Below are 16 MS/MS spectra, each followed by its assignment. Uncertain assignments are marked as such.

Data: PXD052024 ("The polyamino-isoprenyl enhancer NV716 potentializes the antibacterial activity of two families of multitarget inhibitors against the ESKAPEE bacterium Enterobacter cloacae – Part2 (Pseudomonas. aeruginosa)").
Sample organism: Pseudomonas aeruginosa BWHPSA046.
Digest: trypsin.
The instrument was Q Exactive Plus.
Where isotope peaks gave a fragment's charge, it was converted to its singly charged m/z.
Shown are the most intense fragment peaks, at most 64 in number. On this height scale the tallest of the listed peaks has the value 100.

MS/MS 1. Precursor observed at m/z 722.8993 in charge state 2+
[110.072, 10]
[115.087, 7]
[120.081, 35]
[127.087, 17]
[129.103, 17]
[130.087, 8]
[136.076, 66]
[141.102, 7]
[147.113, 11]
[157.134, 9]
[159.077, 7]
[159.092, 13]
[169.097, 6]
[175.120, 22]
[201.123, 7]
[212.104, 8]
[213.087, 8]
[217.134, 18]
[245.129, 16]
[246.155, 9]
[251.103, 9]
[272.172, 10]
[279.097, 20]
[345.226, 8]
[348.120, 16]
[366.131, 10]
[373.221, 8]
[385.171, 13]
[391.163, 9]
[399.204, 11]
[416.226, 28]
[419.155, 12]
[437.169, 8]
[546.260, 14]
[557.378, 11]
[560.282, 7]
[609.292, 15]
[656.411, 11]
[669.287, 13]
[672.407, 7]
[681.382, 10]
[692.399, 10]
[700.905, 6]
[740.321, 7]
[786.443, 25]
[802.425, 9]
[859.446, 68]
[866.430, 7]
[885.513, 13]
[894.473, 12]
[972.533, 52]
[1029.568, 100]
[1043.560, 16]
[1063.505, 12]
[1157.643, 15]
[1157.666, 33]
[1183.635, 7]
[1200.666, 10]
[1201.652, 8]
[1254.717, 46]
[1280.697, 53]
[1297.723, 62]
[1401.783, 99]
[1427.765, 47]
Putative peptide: FPK(+43.01)GSVNDLVVAR
Match confidence: 0.90
Alternative assignments: none found
Mods: carbamylation on K3
Intensity explained: 39%
Backbone bonds with an ion: 11 of 12
Labelled peaks:
120.081	imm(F)
175.120	y(1)
217.134	a(2)
245.129	b(2)
246.155	y(2)
345.226	y(3)
399.204	b(3)-NH3
416.226	b(3)
557.378	y(5)
560.282	b(5)
672.407	y(6)
786.443	y(7)
885.513	y(8)
972.533	y(9)
1029.568	y(10)
1183.635	y(11)-NH3
1200.666	y(11)
1280.697	y(12)-NH3
1297.723	y(12)

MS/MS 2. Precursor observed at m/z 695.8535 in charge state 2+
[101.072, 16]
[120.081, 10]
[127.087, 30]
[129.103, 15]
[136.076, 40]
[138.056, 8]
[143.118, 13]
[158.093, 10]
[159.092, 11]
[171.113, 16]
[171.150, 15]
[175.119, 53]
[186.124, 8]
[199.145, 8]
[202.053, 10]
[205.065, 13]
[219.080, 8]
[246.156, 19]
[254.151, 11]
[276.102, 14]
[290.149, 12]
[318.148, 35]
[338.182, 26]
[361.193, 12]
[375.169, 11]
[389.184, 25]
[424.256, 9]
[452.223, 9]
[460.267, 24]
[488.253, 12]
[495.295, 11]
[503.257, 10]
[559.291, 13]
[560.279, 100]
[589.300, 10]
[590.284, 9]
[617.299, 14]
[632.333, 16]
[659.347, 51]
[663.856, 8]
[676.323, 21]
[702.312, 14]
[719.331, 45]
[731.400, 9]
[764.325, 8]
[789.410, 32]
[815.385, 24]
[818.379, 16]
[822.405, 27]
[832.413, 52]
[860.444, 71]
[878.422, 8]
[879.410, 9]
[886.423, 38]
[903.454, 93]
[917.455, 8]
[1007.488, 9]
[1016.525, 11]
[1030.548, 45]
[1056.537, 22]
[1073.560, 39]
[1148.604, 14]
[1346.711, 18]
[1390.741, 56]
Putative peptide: VAM(+15.99)GLAIEEK(+43.01)DR
Match confidence: 0.85
Alternative assignments: none found
Mods: oxidation on M3 and carbamylation on K10
Intensity explained: 43%
Backbone bonds with an ion: 9 of 11
Labelled peaks:
143.118	a(2)
158.093	y(1)-NH3
171.113	b(2)
175.119	y(1)
254.151	b(3)-CH4SO
276.102	internal-AM(+15.99)G
290.149	y(2)
318.148	b(3)
375.169	b(4)
389.184	internal-AM(+15.99)GL
424.256	b(5)-CH4SO
452.223	y(7)++
488.253	b(5)
495.295	b(6)-CH4SO
559.291	b(6)
590.284	y(4)
663.856	prec-CH4SO++
702.312	y(5)-NH3
719.331	y(5)
815.385	y(6)-NH3
832.413	y(6)
886.423	y(7)-NH3
903.454	y(7)
1016.525	y(8)
1056.537	y(9)-NH3
1073.560	y(9)

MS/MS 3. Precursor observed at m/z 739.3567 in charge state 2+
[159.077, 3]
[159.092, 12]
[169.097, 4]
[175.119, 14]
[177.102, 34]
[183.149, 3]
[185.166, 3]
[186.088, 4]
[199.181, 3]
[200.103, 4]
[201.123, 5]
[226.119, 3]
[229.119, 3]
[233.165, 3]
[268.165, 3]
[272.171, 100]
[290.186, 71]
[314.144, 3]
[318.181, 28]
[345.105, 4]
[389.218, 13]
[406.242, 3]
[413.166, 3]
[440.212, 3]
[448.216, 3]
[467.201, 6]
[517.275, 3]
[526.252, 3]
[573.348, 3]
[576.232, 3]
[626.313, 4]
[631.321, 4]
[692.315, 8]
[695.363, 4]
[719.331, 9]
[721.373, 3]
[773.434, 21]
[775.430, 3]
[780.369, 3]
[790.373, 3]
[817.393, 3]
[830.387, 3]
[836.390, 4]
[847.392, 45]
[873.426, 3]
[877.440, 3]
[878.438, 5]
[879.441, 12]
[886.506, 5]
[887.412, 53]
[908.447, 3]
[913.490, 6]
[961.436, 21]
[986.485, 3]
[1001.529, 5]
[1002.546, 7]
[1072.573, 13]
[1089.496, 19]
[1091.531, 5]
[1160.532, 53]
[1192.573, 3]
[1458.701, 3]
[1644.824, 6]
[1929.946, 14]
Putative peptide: (+57.02)-FLAQNPSEFDPR
Match confidence: 0.70
Alternative assignments: none found
Labelled peaks:
175.119	y(1)
177.102	a(1)
200.103	internal-AQ
272.171	y(2)
290.186	a(2)
314.144	internal-AQN
318.181	b(2)
389.218	b(3)
517.275	b(4)
576.232	internal-PSEFD
631.321	b(5)
847.392	y(7)
961.436	y(8)
1089.496	y(9)
1160.532	y(10)

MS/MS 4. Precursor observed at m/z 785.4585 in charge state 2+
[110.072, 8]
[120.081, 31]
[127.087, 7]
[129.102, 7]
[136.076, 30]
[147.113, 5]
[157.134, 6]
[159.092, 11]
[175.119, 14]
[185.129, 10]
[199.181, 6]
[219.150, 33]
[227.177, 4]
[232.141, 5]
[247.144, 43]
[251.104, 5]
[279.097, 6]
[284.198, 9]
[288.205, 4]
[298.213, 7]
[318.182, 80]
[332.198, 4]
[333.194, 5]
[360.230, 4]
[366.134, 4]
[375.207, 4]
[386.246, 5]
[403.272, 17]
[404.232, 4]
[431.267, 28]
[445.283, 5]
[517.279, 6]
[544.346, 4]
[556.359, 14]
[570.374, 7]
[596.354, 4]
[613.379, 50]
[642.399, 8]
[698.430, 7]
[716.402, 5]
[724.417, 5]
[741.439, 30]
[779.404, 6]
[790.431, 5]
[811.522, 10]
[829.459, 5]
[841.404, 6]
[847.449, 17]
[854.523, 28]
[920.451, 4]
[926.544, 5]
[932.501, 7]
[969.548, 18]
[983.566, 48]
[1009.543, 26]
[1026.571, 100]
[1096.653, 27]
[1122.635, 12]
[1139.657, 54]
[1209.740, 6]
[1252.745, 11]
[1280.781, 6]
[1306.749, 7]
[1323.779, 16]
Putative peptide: FVALLGDLQGPK(+43.01)IR
Match confidence: 0.90
Alternative assignments: none found
Mods: carbamylation on K12
Intensity explained: 69%
Backbone bonds with an ion: 11 of 13
Labelled peaks:
120.081	imm(F)
157.134	internal-AL-CO
175.119	y(1)
185.129	internal-AL
199.181	internal-LL-CO
219.150	a(2)
227.177	internal-LL
247.144	b(2)
284.198	internal-VAL
288.205	y(2)
298.213	internal-ALL
318.182	b(3)
403.272	a(4)
431.267	b(4)
544.346	b(5)
556.359	y(4)
596.354	y(5)-NH3
613.379	y(5)
716.402	b(7)
724.417	y(6)-NH3
741.439	y(6)
854.523	y(7)
969.548	y(8)
1009.543	y(9)-NH3
1026.571	y(9)
1122.635	y(10)-NH3
1139.657	y(10)
1252.745	y(11)
1306.749	y(12)-NH3
1323.779	y(12)

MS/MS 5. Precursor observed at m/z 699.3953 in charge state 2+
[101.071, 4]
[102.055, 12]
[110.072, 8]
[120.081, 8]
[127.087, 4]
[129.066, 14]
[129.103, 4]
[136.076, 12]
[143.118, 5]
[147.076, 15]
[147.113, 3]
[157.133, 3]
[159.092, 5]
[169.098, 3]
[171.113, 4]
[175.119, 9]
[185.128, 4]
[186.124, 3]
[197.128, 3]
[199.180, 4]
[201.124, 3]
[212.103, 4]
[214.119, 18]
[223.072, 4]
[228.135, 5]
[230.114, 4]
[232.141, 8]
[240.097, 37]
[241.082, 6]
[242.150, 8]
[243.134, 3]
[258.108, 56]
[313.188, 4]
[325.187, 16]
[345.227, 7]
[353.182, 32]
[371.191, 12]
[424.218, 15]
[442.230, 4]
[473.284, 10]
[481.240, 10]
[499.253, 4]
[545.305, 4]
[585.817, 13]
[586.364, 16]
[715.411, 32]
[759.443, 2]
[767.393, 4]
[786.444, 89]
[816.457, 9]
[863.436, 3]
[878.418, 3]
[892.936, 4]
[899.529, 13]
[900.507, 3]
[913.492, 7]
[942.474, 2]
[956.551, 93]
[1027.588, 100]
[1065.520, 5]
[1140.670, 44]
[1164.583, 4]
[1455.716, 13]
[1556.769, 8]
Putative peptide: EQIAGIAEIQLGR
Match confidence: 0.90
Alternative assignments: none found
Mods: none
Intensity explained: 76%
Backbone bonds with an ion: 11 of 12
Labelled peaks:
101.071	imm(Q)
102.055	a(1)
129.066	internal-AG
143.118	internal-GI-CO
157.133	internal-IA-CO
171.113	internal-GI
175.119	y(1)
185.128	internal-IA
230.114	a(2)
232.141	y(2)
240.097	b(2)-H2O
241.082	b(2)-NH3
242.150	internal-QI
243.134	internal-EI
258.108	b(2)
313.188	internal-QIA
345.227	y(3)
353.182	b(3)-H2O
371.191	b(3)
424.218	b(4)-H2O
442.230	b(4)
473.284	y(4)
481.240	b(5)-H2O
499.253	b(5)
586.364	y(5)
715.411	y(6)
786.444	y(7)
899.529	y(8)
956.551	y(9)
1027.588	y(10)
1140.670	y(11)

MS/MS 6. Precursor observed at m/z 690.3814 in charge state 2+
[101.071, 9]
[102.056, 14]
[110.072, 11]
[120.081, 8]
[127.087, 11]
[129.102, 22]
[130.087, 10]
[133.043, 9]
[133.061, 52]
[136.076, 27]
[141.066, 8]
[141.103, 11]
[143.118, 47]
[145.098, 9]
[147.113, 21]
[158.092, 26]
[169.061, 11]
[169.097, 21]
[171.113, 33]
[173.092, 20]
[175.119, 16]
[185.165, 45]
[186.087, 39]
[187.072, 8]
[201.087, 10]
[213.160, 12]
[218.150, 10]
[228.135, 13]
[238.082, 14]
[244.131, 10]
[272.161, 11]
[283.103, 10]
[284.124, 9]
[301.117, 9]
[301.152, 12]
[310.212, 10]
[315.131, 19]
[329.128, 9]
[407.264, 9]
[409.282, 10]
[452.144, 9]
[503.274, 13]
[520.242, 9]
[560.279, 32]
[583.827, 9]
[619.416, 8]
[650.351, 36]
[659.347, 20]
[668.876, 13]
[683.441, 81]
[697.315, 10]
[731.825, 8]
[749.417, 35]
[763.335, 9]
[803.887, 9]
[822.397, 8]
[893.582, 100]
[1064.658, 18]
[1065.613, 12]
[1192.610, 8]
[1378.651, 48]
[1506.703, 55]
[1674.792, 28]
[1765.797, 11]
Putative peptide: NAEGN(+0.98)PLPVIVQK
Match confidence: 0.65
Alternative assignments: none found
Labelled peaks:
101.071	imm(Q)
102.056	imm(E)
129.102	y(1)-H2O
130.087	y(1)-NH3
147.113	y(1)
158.092	a(2)
169.061	b(2)-NH3
186.087	b(2)
310.212	internal-LPV
315.131	b(3)
407.264	internal-PLPV
409.282	internal-PVIV
619.416	internal-PLPVIV
683.441	y(6)
697.315	b(7)
893.582	y(8)

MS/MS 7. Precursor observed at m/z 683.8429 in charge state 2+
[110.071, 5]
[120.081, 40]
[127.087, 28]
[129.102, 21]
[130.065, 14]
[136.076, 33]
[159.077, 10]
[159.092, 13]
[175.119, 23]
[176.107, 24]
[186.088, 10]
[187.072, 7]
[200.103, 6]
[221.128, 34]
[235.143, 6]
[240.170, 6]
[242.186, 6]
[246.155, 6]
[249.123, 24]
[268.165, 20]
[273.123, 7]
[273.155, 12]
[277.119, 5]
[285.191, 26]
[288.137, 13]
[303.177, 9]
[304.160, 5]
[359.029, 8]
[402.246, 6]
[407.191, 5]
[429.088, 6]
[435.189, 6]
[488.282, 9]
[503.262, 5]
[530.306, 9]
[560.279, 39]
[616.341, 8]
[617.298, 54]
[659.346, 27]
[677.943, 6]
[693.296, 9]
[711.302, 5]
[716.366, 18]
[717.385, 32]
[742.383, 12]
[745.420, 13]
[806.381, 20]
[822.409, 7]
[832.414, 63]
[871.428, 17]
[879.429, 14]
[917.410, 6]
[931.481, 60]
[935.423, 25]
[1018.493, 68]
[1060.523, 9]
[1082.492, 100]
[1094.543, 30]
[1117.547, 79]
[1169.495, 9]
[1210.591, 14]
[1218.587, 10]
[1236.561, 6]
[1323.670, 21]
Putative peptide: FTGEVDTQALER with an M+1 precursor
Match confidence: 0.90
Alternative assignments: none found
Mods: none
Intensity explained: 34%
Backbone bonds with an ion: 10 of 11
Labelled peaks:
120.081	imm(F)
175.119	y(1)
221.128	a(2)
249.123	b(2)
288.137	b(3)-H2O
304.160	y(2)
407.191	a(4)
435.189	b(4)
488.282	y(4)
616.341	y(5)
717.385	y(6)
832.414	y(7)
931.481	y(8)
1060.523	y(9)
1117.547	y(10)
1218.587	y(11)

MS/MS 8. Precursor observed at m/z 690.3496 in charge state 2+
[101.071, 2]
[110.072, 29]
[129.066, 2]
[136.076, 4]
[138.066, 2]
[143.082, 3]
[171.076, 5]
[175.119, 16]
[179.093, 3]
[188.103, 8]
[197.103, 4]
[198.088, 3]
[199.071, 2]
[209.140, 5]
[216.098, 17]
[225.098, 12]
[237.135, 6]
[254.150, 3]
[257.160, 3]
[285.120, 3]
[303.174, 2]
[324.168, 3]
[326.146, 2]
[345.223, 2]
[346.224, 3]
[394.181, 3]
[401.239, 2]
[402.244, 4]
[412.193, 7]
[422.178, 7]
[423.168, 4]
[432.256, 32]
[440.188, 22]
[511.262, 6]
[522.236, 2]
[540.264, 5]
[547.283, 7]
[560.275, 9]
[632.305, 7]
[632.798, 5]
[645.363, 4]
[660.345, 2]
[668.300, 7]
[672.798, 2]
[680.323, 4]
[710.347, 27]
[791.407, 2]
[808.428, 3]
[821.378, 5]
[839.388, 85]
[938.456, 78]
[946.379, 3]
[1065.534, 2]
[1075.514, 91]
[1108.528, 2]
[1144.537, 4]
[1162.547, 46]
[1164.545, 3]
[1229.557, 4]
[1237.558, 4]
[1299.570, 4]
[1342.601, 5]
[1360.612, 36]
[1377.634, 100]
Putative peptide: ASLDGQYGLEK(+43.01)R
Match confidence: 0.35
Alternative assignments: none found
Labelled peaks:
101.071	imm(Q)
136.076	imm(Y)
175.119	y(1)
254.150	b(3)-H2O
346.224	y(2)
645.363	y(5)
791.407	y(6)-NH3
808.428	y(6)
1108.528	y(9)

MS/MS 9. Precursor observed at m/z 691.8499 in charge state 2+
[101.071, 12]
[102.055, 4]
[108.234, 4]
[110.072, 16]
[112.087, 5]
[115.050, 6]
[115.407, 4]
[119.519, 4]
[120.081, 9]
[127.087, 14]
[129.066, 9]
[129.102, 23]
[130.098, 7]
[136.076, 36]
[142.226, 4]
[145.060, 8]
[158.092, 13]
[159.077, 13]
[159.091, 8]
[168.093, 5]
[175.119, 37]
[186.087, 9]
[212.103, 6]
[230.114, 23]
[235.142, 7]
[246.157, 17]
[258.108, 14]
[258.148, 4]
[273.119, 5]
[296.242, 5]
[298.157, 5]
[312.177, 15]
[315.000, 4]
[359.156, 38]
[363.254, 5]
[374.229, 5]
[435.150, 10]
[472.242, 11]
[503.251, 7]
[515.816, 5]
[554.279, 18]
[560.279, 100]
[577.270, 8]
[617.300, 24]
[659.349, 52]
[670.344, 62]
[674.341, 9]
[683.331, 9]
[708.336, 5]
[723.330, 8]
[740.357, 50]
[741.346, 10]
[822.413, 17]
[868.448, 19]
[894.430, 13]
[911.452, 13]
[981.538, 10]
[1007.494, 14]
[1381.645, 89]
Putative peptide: TGAEIK(+43.01)WNQHR
Match confidence: 0.90
Alternative assignments: none found
Mods: carbamylation on K6
Intensity explained: 34%
Backbone bonds with an ion: 8 of 10
Labelled peaks:
101.071	imm(Q)
102.055	imm(E)
110.072	imm(H)
112.087	imm(R-NH3)
158.092	y(1)-NH3
159.077	b(2)
159.091	imm(W)
175.119	y(1)
212.103	b(3)-H2O
230.114	b(3)
258.108	internal-GAE
312.177	y(2)
359.156	b(4)
472.242	b(5)
554.279	y(4)
683.331	prec-NH3++
723.330	y(5)-NH3
740.357	y(5)
894.430	y(6)-NH3
911.452	y(6)

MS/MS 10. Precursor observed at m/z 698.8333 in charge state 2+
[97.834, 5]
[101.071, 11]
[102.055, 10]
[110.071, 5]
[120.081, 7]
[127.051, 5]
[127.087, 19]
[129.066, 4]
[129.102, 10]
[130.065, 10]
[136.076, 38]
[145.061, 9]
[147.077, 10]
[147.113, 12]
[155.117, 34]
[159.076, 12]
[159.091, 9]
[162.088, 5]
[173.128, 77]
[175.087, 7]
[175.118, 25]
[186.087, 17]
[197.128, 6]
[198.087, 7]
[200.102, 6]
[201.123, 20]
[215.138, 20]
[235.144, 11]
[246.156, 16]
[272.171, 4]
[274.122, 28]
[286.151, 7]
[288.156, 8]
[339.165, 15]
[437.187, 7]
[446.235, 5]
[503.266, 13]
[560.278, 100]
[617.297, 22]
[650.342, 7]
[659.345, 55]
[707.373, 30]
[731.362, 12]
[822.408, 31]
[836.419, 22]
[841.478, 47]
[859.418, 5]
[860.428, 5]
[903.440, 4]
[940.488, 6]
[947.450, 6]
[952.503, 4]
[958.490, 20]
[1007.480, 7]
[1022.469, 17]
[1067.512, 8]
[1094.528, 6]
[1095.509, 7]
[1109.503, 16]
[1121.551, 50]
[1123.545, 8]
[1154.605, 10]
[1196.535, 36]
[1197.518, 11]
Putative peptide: SLSSE(+57.02)EGFEQVK
Match confidence: 0.70
Alternative assignments: none found
Labelled peaks:
101.071	imm(Q)
102.055	imm(E)
120.081	imm(F)
129.102	y(1)-H2O
147.113	y(1)
173.128	a(2)
201.123	b(2)
288.156	b(3)
650.342	y(5)
707.373	y(6)
836.419	y(7)
1022.469	y(8)
1109.503	y(9)
1196.535	y(10)

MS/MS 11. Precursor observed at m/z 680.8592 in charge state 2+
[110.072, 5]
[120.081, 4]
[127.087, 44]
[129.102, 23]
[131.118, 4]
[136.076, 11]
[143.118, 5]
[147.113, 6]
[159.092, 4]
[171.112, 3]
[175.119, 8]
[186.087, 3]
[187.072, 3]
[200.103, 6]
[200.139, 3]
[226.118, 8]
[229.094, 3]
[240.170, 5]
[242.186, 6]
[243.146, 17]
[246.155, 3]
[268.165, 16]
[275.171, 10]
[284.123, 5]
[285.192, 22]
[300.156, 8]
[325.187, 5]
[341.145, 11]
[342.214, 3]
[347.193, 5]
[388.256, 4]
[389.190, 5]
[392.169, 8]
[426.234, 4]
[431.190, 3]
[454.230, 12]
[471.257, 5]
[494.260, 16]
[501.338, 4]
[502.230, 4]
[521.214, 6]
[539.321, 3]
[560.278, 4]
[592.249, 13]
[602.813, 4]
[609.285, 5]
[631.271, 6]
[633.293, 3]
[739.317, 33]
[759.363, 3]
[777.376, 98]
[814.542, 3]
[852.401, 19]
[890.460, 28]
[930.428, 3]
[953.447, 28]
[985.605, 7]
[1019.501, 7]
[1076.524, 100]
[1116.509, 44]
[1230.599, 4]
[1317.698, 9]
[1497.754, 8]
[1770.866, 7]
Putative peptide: LK(+43.01)GELPADFAEK
Match confidence: 0.90
Alternative assignments: none found
Mods: carbamylation on K2
Intensity explained: 52%
Backbone bonds with an ion: 8 of 11
Labelled peaks:
120.081	imm(F)
129.102	y(1)-H2O
147.113	y(1)
187.072	internal-GE
268.165	b(2)-NH3
284.123	internal-PAD
285.192	b(2)
300.156	internal-GEL
325.187	b(3)-NH3
342.214	b(3)
347.193	y(3)
389.190	y(7)++
431.190	internal-PADF
454.230	b(4)-NH3
471.257	b(4)
494.260	y(4)
502.230	internal-PADFA
609.285	y(5)
631.271	internal-PADFAE
759.363	y(7)-H2O
777.376	y(7)
890.460	y(8)
1019.501	y(9)
1076.524	y(10)
1230.599	y(11)-NH3

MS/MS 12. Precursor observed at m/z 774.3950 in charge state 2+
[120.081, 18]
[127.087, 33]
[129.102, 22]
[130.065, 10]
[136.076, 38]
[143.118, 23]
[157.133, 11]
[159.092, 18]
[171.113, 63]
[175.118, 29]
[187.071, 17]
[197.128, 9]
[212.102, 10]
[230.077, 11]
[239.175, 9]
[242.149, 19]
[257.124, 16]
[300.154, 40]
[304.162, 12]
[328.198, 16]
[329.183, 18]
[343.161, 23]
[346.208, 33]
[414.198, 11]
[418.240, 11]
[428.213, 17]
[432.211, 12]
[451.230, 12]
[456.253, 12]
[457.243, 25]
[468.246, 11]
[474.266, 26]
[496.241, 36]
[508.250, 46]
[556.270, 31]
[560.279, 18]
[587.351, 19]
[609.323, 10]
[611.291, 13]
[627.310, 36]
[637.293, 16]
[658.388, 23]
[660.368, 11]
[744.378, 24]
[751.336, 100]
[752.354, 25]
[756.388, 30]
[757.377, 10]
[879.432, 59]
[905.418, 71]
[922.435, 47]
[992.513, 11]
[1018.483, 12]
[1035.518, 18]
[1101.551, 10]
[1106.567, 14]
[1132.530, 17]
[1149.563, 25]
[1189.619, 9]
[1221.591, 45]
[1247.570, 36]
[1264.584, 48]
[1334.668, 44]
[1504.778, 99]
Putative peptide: none found

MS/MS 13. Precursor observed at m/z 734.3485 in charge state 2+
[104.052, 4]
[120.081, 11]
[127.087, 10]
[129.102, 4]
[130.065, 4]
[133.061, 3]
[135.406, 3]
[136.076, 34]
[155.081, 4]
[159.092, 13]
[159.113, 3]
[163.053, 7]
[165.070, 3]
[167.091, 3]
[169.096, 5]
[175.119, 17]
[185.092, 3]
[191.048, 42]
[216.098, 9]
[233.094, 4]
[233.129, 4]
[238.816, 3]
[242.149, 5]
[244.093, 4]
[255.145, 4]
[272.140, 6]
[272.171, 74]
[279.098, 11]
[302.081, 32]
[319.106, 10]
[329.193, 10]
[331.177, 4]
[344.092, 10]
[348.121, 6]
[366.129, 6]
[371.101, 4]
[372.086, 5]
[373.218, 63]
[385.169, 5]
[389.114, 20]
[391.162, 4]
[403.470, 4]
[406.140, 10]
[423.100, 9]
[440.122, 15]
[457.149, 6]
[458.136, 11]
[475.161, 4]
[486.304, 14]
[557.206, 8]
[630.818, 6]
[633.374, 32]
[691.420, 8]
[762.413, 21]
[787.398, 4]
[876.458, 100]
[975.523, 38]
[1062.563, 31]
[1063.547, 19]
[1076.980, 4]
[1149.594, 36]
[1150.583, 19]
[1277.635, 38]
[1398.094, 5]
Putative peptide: (+43.01)-M(+15.99)QSSVNEFLTPR
Match confidence: 0.90
Alternative assignments: none found
Mods: carbamylation on the N-terminus and oxidation on M1
Intensity explained: 69%
Backbone bonds with an ion: 11 of 11
Labelled peaks:
104.052	imm(M)
120.081	imm(F)
163.053	a(1)
175.119	y(1)
191.048	b(1)
216.098	internal-QS
244.093	internal-NE
255.145	y(2)-NH3
272.171	y(2)
302.081	b(2)-NH3
319.106	b(2)
373.218	y(3)
389.114	b(3)-NH3
391.162	internal-NEF
406.140	b(3)
475.161	b(4)-H2O
486.304	y(4)
630.818	y(11)-NH3++
633.374	y(5)
762.413	y(6)
876.458	y(7)
975.523	y(8)
1062.563	y(9)
1149.594	y(10)
1277.635	y(11)

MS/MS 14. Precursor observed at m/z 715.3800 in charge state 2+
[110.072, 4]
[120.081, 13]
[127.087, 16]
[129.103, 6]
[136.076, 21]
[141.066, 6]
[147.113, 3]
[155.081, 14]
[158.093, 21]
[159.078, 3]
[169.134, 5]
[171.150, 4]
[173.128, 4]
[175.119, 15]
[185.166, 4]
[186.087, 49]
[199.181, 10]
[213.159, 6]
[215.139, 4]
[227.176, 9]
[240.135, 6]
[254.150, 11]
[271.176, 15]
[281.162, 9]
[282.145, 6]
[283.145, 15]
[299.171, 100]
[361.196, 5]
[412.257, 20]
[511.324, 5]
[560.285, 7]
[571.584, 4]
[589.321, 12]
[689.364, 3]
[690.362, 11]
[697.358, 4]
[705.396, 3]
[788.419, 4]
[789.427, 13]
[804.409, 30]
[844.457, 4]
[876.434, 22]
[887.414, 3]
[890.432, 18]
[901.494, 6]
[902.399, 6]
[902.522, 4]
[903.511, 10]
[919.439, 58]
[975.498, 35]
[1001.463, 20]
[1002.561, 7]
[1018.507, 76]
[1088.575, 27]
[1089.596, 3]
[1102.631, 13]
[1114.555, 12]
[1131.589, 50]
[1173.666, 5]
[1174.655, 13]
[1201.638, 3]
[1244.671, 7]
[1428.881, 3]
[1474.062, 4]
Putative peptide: NALLVDNTGK(+43.01)WR
Match confidence: 0.90
Alternative assignments: none found
Mods: carbamylation on K10
Intensity explained: 59%
Backbone bonds with an ion: 9 of 11
Labelled peaks:
141.066	internal-TG-H2O
158.093	a(2)
159.078	internal-TG
175.119	y(1)
185.166	internal-LV-CO
186.087	b(2)
199.181	internal-LL-CO
213.159	internal-LV
227.176	internal-LL
271.176	a(3)
281.162	b(3)-H2O
282.145	b(3)-NH3
299.171	b(3)
361.196	y(2)
412.257	b(4)
511.324	b(5)
589.321	y(4)
690.362	y(5)
804.409	y(6)
919.439	y(7)
1018.507	y(8)
1114.555	y(9)-NH3
1131.589	y(9)
1244.671	y(10)

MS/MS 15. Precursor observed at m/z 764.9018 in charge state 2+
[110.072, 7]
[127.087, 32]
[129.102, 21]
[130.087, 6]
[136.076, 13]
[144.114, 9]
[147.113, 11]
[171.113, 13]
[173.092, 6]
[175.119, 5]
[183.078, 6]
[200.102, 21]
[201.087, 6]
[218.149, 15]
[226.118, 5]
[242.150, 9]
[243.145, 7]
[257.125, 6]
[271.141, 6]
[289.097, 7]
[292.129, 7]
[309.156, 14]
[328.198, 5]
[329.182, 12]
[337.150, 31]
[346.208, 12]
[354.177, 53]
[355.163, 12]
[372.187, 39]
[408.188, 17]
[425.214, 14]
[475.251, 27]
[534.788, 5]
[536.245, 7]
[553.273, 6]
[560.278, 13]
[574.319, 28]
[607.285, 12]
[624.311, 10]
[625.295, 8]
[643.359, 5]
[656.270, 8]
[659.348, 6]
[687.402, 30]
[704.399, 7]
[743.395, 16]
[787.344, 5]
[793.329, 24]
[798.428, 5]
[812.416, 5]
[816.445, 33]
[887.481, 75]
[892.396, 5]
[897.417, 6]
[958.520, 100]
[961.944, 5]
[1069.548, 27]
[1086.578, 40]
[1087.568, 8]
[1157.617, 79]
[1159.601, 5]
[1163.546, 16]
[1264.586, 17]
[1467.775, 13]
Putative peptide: EAK(+43.01)AQAAEIVEQAK
Match confidence: 0.90
Alternative assignments: none found
Mods: carbamylation on K3
Intensity explained: 67%
Backbone bonds with an ion: 12 of 13
Labelled peaks:
129.102	y(1)-H2O
130.087	y(1)-NH3
147.113	y(1)
173.092	a(2)
183.078	b(2)-H2O
200.102	internal-AQ
201.087	b(2)
218.149	y(2)
243.145	internal-AK(+43.01)
271.141	internal-AQA
328.198	y(3)-H2O
329.182	y(3)-NH3
346.208	y(3)
354.177	b(3)-H2O
355.163	b(3)-NH3
372.187	b(3)
425.214	b(4)-H2O
475.251	y(4)
534.788	y(10)-H2O++
553.273	b(5)-H2O
574.319	y(5)
624.311	b(6)-H2O
625.295	b(6)-NH3
687.402	y(6)
798.428	y(7)-H2O
816.445	y(7)
887.481	y(8)
958.520	y(9)
1069.548	y(10)-NH3
1086.578	y(10)
1157.617	y(11)

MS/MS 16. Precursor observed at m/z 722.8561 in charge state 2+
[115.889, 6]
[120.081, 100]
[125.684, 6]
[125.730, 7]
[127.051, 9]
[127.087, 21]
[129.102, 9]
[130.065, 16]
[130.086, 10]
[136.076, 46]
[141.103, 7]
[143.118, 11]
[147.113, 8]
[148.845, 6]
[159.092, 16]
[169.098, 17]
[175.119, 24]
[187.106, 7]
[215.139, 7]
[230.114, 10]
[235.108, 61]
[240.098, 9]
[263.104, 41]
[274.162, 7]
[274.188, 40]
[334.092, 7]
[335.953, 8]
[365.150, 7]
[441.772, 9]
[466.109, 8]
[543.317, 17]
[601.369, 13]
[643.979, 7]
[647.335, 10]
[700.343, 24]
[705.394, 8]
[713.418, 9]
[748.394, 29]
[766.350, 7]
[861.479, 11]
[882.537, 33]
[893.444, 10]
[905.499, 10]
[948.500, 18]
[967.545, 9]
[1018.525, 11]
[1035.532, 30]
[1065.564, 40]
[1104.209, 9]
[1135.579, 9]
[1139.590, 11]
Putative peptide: DFFSSLTK(+43.01)SDVR
Match confidence: 0.85
Alternative assignments: none found
Mods: carbamylation on K8
Intensity explained: 44%
Backbone bonds with an ion: 8 of 11
Labelled peaks:
120.081	imm(F)
175.119	y(1)
215.139	internal-LT
235.108	a(2)
263.104	b(2)
274.188	y(2)
647.335	y(5)
748.394	y(6)
861.479	y(7)
948.500	y(8)
1018.525	y(9)-NH3
1035.532	y(9)